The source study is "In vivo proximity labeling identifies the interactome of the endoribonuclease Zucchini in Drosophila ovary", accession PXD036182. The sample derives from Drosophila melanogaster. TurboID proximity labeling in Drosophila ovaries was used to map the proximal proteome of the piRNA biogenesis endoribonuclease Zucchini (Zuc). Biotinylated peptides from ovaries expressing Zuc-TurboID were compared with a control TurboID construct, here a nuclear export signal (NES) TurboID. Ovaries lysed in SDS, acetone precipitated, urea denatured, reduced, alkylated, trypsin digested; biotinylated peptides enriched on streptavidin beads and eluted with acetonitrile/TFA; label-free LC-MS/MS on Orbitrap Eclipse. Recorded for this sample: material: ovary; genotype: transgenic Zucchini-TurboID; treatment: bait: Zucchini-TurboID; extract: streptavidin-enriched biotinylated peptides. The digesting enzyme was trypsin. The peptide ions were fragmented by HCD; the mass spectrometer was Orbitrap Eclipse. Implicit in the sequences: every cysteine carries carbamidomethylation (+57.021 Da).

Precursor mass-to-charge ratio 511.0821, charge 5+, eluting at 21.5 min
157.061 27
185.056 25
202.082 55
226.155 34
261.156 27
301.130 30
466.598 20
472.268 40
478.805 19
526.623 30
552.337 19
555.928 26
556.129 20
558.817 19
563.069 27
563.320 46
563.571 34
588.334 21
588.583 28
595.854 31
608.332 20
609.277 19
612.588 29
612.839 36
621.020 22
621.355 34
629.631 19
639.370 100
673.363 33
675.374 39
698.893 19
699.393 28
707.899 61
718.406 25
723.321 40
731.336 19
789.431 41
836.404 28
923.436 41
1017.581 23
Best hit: SNTPKYGLIYHSSFIGRAGLKNK - good, 90%
PTMs: none | Chemical formula: C116H183N33O32 | Explained intensity: 54% | Bond coverage: 10 of 22 | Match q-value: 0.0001 | Taxon: Drosophila melanogaster
Fragment annotation: 639.37 (y12(2+)), 707.90 (y13(2+)), 202.08 (b2), 789.43 (y14(2+)), 472.27 (y13(3+)), 675.37 (y18(3+)), 621.36 (y17(3+)+i), 226.16 (internal-PK), 595.85 (y11(2+)), 301.13 (internal-YH), 526.62 (y14(3+)), 699.39 (y13-17(2+)), 261.16 (y2), 185.06 (b2-17), 621.02 (y17(3+)), 478.81 (y9(2+)), 698.89 (y13-18(2+)), 552.34 (y10(2+)), 731.34 (b7-17)